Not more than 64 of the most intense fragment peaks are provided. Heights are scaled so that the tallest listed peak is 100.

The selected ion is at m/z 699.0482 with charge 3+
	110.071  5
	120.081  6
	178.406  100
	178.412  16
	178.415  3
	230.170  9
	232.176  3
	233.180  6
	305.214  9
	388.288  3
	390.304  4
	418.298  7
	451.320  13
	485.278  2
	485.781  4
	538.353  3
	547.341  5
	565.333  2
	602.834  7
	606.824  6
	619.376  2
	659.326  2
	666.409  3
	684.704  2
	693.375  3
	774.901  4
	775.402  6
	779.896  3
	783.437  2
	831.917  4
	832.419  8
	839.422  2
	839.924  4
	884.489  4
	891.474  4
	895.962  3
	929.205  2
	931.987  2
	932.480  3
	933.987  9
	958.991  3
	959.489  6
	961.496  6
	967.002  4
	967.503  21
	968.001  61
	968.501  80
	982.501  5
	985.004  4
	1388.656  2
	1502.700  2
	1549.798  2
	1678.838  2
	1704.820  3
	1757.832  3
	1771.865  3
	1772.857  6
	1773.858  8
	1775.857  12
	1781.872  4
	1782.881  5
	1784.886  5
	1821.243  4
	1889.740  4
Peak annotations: no ion series assigned
Best match: not identified

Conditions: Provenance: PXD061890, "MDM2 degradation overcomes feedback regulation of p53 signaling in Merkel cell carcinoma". Taxon: Homo sapiens. Digestion was done with trypsin. Setup: Orbitrap Fusion Lumos, HCD.